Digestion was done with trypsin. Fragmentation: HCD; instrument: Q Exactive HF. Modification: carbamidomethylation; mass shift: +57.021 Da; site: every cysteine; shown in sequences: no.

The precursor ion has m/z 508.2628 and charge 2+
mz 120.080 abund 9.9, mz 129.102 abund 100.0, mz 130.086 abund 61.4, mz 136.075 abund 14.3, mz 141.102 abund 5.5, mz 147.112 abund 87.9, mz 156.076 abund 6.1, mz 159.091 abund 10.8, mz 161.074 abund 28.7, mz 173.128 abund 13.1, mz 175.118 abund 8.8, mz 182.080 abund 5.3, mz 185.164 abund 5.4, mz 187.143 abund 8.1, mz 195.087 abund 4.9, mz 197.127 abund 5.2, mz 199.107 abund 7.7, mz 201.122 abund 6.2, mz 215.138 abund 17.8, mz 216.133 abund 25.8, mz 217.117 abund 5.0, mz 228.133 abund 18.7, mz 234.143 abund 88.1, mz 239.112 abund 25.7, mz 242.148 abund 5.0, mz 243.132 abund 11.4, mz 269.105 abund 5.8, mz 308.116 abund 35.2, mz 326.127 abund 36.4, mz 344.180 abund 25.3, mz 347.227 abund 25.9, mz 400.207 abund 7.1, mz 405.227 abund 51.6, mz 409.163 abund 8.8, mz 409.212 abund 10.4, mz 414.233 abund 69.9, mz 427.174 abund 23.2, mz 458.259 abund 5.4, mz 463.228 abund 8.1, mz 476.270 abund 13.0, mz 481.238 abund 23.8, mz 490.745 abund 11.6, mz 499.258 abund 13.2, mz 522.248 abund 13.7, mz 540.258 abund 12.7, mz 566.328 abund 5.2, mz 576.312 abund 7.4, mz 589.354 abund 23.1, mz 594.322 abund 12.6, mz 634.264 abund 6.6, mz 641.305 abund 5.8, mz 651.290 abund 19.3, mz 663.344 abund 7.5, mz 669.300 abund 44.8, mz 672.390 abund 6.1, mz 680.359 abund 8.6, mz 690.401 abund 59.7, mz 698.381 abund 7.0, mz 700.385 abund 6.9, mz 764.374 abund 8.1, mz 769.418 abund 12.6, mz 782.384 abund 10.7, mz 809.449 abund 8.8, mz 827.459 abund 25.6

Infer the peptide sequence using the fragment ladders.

The precursor sits at m/z 508.2628 with charge 2+, so the neutral mass is 1014.511 Da.

y series, reading in from the C-terminus, initial value water plus a proton (19.018):
y1 147.112: +128.094 = K
y2 234.143: +87.031 = S
y3 347.227: +113.084 = L/I
y4 476.270: +129.043 = E
y5 589.354: +113.084 = L/I
y6 690.401: +101.047 = T
y7 827.459: +137.058 = H
Step from the final y ion to the whole peptide (MH+): 188.06 = possibly G + M (order not shown)

b-ion ladder, read starting at the N-terminus, from a single proton (1.007):
b(n) 326.127: +325.120 = an unassigned stretch
b(n) 427.174: +101.047 = T
b(n) 540.258: +113.084 = L/I
b(n) 669.300: +129.042 = E
b(n) 782.384: +113.084 = L/I
Difference between MH+ less water and the last b ion: 215.12 = possibly K + S (order not shown)

What the steps support is [188.06 Da]HTLELSK; they leave the rest open. Mass does not tell L from I, so L stands for either.

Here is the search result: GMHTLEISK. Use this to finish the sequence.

Gap 188.06 -> GM (188.062)
Calculated mass 1014.517 Da; observed 1014.511 Da.

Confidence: very strong
Peak identities: 129.102: y(1)-H2O | 234.143: y(2) | 147.112: y(1) | 414.233: y(7)++ | 130.086: y(1)-NH3 | 690.401: y(6) | 405.227: y(7)-H2O++ | 669.300: b(6) | 326.127: b(3) | 308.116: b(3)-H2O | 161.074: a(2) | 347.227: y(3) | 216.133: y(2)-H2O | 239.112: internal HT | 827.459: y(7) | 344.180: internal TLE | 481.238: internal HTLE | 427.174: b(4) | 589.354: y(5) | 651.290: b(6)-H2O | 215.138: internal TL | 522.248: b(5)-H2O | 499.258: precursor-H2O++ | 173.128: internal IS-CO | 476.270: y(4) | 540.258: b(5) | 243.132: internal LE | 782.384: b(7) | 409.163: b(4)-H2O | 809.449: y(7)-H2O | 764.374: b(7)-H2O | 187.143: internal TL-CO | 201.122: internal IS | 672.390: y(6)-H2O | 641.305: a(6) | 269.105: internal MH | 458.259: y(4)-H2O | 197.127: internal TL-H2O | 217.117: y(2)-NH3